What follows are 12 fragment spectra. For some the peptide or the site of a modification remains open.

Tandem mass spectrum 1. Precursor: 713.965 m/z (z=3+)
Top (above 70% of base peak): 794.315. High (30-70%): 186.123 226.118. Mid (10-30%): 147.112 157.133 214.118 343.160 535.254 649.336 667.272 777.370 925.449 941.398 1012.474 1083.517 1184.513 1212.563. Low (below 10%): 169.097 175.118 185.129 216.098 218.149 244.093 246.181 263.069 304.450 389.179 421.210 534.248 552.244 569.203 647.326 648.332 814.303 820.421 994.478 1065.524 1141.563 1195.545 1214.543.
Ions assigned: 147.112 [y1 +K] | 218.149 [y2 +A] | 569.203 [y4 +C[+119.0041]E] | 794.315 [y6 +PQ] | 185.129 [b2 +IA] | 157.133 [a2] | 389.179 [internal PQY] | 552.244 [internal PQYY] | 667.272 [internal PQYYD] | 814.303 [internal PQYYDM[+15.9949]]
Suggested sequence: IAPQYYDM[+15.9949]SNFPQC[+119.0041]EAK (prob. 40%); else anything else (prob. 60%)

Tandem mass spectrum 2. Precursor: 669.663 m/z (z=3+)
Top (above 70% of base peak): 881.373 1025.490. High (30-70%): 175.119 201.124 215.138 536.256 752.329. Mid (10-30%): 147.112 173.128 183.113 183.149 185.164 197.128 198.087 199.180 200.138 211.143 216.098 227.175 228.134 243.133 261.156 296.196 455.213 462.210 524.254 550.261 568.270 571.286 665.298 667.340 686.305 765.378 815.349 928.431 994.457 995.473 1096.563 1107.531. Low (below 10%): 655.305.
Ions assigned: 175.119 [y1 +R] | 536.256 [y4 +GW(kyn)N] | 665.298 [y5 +E] | 752.329 [y6 +S] | 881.373 [y7 +E] | 994.457 [y8 +L] | 1107.531 [y9 +L] | 243.133 [b2 +EL] | 462.210 [y3-NH3] | 568.270 [b5-H2O] | 667.340 [b6-H2O] | 215.138 [a2] | 173.128 [internal TV-CO] | 183.113 [internal TV-H2O] | 198.087 [internal NT-H2O] | 199.180 [internal LL-CO] | 201.124 [internal TV] | 216.098 [internal NT] | 227.175 [internal LL]
Suggested sequence: ELQNTVSQLLESEGW(kyn)NR (prob. 85%); else anything else (prob. 15%)
Molecular formula: C84H135N25O32

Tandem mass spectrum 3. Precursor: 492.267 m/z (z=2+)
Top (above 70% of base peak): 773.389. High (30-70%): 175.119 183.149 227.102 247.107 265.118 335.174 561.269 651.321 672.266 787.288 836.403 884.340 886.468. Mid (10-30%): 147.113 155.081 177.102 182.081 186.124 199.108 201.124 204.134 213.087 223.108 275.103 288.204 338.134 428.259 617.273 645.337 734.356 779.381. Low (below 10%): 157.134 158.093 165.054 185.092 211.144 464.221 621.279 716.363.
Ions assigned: 175.119 [y1 +R] | 645.337 [y6] | 716.363 [y7 +A] | 773.389 [y8 +G] | 886.468 [y9 +L] | 211.144 [b2 +PL] | 158.093 [y1-NH3] | 183.149 [a2]
Suggested sequence: PLGAGQEVGR (prob. 99%)
Molecular formula: C41H70N14O14

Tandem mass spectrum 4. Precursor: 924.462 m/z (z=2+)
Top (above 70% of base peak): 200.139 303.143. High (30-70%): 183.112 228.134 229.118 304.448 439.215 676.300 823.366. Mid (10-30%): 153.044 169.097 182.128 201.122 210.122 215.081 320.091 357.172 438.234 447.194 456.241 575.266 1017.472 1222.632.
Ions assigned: 303.143 [y2 +HF] | 447.194 [y4 +GS] | 676.300 [y6 +TQ] | 823.366 [y7 +F] | 228.134 [b2 +QV] | 456.241 [b4 +LD] | 210.122 [b2-H2O] | 438.234 [b4-H2O] | 439.215 [b4-NH3] | 200.139 [a2] | 201.122 [internal LD-CO] | 229.118 [internal LD]
Suggested sequence: QVLDLEDLVFTQGSHF (prob. 90%)
Molecular formula: C84H126N20O27

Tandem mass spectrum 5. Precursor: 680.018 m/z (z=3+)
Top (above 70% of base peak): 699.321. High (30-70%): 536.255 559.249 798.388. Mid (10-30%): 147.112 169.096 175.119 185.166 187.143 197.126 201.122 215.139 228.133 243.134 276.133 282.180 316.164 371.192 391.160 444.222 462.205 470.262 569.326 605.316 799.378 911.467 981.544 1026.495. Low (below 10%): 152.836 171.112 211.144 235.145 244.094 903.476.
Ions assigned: 175.119 [y1 +R] | 536.255 [y4 +GW(kyn)N] | 699.321 [y5 +Y] | 798.388 [y6 +V] | 911.467 [y7 +L] | 1026.495 [y8 +D] | 243.134 [b2 +LE] | 371.192 [b3 +Q] | 470.262 [b4 +V] | 569.326 [b5 +V] | 462.205 [y3-NH3] | 215.139 [a2] | 169.096 [internal PA] | 197.126 [internal VP] | 228.133 [internal QV] | 244.094 [internal QD] | 276.133 [internal FQ] | 316.164 [internal PAF] | 391.160 [internal FQD] | 444.222 [internal PAFQ] | 559.249 [internal PAFQD]
Suggested sequence: LEQVVPAFQDLVYGW(kyn)NR (prob. 85%); else anything else (prob. 15%)
Molecular formula: C94H140N24O27

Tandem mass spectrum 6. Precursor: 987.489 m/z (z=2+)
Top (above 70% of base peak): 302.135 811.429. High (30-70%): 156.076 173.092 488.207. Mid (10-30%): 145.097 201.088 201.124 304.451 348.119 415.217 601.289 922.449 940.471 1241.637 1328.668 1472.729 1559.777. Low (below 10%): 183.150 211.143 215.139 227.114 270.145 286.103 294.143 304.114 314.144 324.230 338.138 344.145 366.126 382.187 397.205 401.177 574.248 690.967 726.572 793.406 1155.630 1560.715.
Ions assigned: 156.076 [y1 +H] | 227.114 [y2 +A] | 314.144 [y3 +S] | 401.177 [y4 +S] | 488.207 [y5 +S] | 601.289 [y6 +I] | 811.429 [y8 +PI] | 940.471 [y9 +E] | 1241.637 [y12 +STL] | 1328.668 [y13 +S] | 1472.729 [y15 +GS] | 173.092 [b2 +TA] | 302.135 [b3 +E] | 415.217 [b4 +L] | 397.205 [b4-H2O] | 145.097 [a2] | 183.150 [internal PI-CO] | 201.088 [internal AE] | 201.124 [internal LS] | 211.143 [internal PI] | 215.139 [internal TL] | 324.230 [internal PII]
Suggested sequence: TAELSGSSSTLEPIISSSAH (prob. 99%)
Molecular formula: C82H136N22O34

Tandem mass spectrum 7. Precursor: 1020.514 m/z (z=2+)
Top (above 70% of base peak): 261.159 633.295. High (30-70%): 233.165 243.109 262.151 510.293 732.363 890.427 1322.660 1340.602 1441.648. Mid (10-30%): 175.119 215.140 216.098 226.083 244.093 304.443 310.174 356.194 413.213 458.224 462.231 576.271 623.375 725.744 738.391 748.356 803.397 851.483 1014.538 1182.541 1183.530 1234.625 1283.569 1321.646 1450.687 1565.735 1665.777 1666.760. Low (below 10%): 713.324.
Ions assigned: 310.174 [y2 +YK] | 510.293 [y4 +SL] | 623.375 [y5 +I] | 738.391 [y6 +D] | 851.483 [y7 +L] | 1014.538 [y8 +Y] | 1234.625 [y10 +GY] | 1321.646 [y11 +S] | 1450.687 [y12 +E] | 1565.735 [y13 +N(deam)] | 1666.760 [y14 +T] | 890.427 [y15++ +L] | 261.159 [b2 +LF] | 233.165 [a2] | 1322.660 [y11 isotope]
Suggested sequence: LFLTN(deam)ESGYYLDISLYK (prob. 90%); else LFITN(deam)ESGYYLDISLYK (prob. 10%)
These differ only by I and L, which have the same mass.
Molecular formula: C97H142N18O30

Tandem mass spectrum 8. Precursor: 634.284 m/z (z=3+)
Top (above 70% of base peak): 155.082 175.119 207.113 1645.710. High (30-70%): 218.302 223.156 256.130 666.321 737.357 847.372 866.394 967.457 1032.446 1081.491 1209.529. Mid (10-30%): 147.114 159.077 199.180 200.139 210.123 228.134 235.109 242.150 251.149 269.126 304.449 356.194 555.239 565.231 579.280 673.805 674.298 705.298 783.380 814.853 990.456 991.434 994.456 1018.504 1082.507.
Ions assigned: 175.119 [y1 +R] | 579.280 [y4 +QFE] | 666.321 [y5 +S] | 737.357 [y6 +A] | 866.394 [y7 +E] | 994.456 [y8 +Q] | 1081.491 [y9 +S] | 1209.529 [y10 +Q] | 673.805 [y11++ +H] | 1645.710 [y14 +PSD] | 155.082 [b2 +PG] | 256.130 [b3 +T] | 555.239 [b6 +PSD] | 814.853 [y14-NH3++] | 674.298 [b7-H2O] | 228.134 [a3] | 159.077 [internal GT] | 565.231 [internal PSDHQ]
Suggested sequence: PGTPSDHQSQEASQFER (prob. 99%)
Molecular formula: C78H117N25O31

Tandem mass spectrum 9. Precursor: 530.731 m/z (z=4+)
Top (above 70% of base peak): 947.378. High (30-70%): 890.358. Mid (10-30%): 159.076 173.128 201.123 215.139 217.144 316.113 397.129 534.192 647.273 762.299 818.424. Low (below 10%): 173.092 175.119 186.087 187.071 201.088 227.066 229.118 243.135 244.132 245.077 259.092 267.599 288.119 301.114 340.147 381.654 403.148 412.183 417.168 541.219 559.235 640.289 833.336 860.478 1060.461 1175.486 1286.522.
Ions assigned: 175.119 [y1 +R] | 397.129 [y2 +C[+119.0041]] | 534.192 [y3 +H] | 267.599 [y3++] | 647.273 [y4 +L] | 762.299 [y5 +D] | 381.654 [y5++] | 833.336 [y6 +A] | 417.168 [y6++] | 890.358 [y7 +G] | 947.378 [y8 +G] | 1175.486 [y10 +DL] | 244.132 [b3 +AAT] | 559.235 [b6 +GEE] | 1286.522 [y11-H2O] | 412.183 [b5-H2O] | 541.219 [b6-H2O] | 640.289 [b7-H2O] | 159.076 [internal TG] | 173.092 [internal AT] | 186.087 [internal GGA] | 187.071 [internal GE] | 201.088 [internal AE] | 201.123 [internal EV-CO] | 227.066 [internal ED-H2O] | 229.118 [internal EV] | 245.077 [internal ED] | 259.092 [internal EE] | 288.119 [internal TGE] | 301.114 [internal GGAD] | 316.113 [internal GEE]
Suggested sequence: AATGEEVSAEDLGGADLHC[+119.0041]R (prob. 40%); else anything else (prob. 60%)

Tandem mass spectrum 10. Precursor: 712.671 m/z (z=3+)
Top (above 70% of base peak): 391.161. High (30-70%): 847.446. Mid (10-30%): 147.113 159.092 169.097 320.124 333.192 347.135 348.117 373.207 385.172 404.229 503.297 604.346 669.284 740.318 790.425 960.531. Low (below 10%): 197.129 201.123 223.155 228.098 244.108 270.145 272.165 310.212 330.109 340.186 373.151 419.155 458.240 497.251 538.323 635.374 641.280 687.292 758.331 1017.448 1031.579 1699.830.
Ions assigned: 147.113 [y1 +K] | 333.192 [y2 +W] | 404.229 [y3 +A] | 503.297 [y4 +V] | 604.346 [y5 +T] | 790.425 [y6 +W] | 847.446 [y7 +G] | 960.531 [y8 +L] | 348.117 [b3 +YD(-h2o)S] | 419.155 [b4 +A] | 1699.830 [y17-H2O] | 330.109 [b3-H2O] | 320.124 [a3] | 391.161 [a4] | 169.097 [internal AP] | 201.123 [internal TV] | 244.108 [internal GW] | 270.145 [internal PAT] | 385.172 [internal PATD] | 458.240 [internal LGWT] | 159.092 [Imm-W]
Suggested sequence: YD(-h2o)SAPATDGSGTALGWTVAWK (prob. 60%); else YDS(-h2o)APATDGSGTALGWTVAWK (prob. 20%); else anything else (prob. 20%)
The peaks do not settle the modification site.

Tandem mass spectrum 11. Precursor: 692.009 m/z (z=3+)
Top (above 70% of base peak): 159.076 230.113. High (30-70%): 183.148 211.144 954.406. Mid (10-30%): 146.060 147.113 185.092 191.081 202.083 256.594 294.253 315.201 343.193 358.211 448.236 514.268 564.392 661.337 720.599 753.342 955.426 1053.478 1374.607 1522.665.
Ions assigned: 147.113 [y1 +K] | 448.236 [y4 +EAT] | 753.342 [y6 +W(kyn)D] | 954.406 [y8 +SN] | 1053.478 [y9 +V] | 1374.607 [y12 +SSF] | 159.076 [b2 +SA] | 230.113 [b3 +A] | 343.193 [b4 +L] | 315.201 [a4] | 183.148 [internal LP-CO] | 211.144 [internal LP] | 358.211 [internal PIF]
Suggested sequence: SAALPIFSSFVSNW(kyn)DEATK (prob. 85%); else anything else (prob. 15%)
Molecular formula: C94H140N22O31

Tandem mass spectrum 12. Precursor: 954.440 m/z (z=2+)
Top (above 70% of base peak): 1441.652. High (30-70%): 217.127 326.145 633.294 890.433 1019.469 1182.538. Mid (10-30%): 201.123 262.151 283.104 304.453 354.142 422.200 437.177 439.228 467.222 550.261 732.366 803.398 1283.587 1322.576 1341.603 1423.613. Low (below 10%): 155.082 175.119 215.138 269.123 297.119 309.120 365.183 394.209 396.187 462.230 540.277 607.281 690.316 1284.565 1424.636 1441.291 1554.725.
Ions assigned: 175.119 [y1 +R] | 262.151 [y2 +S] | 1441.652 [b12] | 1322.576 [y11-NH3] | 550.261 [b5-H2O] | 1423.613 [b12-H2O] | 1424.636 [b12-NH3]
Suggested sequence: YGTFVNEEKMQNGFSR selected as M+1 (prob. 35%); else M(ox)PWYHSSLTREEAER (prob. 10%); else anything else (prob. 55%)
Different peptides fit this precursor.

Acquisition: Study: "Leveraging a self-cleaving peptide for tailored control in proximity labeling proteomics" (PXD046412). This one is from Homo sapiens. The protease used was trypsin. Data were collected on Q Exactive HF. Charge deconvolution was applied to those fragments whose charge was readable.